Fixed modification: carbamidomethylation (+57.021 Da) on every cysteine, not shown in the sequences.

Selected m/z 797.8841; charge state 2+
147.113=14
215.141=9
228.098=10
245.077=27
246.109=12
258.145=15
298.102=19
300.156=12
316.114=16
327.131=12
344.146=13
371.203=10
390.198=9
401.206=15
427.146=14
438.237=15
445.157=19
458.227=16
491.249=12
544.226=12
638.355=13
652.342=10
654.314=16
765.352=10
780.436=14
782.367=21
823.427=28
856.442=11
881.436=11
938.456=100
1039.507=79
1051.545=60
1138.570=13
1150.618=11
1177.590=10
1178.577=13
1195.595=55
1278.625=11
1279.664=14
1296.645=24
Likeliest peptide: EADEVLGVQYTGGEK
P(correct): 0.98
Modified residues: none
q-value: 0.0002
Protein: Fumarate reductase (AO090003000831, Q2UKF3)
Residues whose order the peaks leave open: E1-D3, G12-E14
Marked peaks: 147.113 -> y1, 245.077 -> int(DE), 258.145 -> y2-H2O, 298.102 -> b3-H2O, 316.114 -> b3, 344.146 -> int(DEV), 390.198 -> y4, 427.146 -> b4-H2O, 445.157 -> b4, 491.249 -> y5, 544.226 -> b5, 654.314 -> y6, 765.352 -> y7-NH3, 782.367 -> y7, 881.436 -> y8, 938.456 -> y9, 1051.545 -> y10, 1150.618 -> y11, 1279.664 -> y12

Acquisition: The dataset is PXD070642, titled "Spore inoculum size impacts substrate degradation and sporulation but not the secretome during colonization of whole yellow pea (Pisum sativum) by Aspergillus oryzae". Species listed for the study: Lathyrus oleraceus and Aspergillus oryzae RIB40. Aqueous extracts of colonized peas; SDC lysis, TCEP/CAA reduction-alkylation, Lys-C/trypsin digestion, C18 cleanup; nanoLC C18 85 min gradient, Orbitrap Exploris 480 DDA HCD, technical triplicates. Sample conditions: material: aqueous extract of colonized pea; time: 7 days; medium: whole yellow pea (solid-state fermentation). The protein sample was treated with trypsin for digestion. Mass spectrometer: Orbitrap Exploris 480.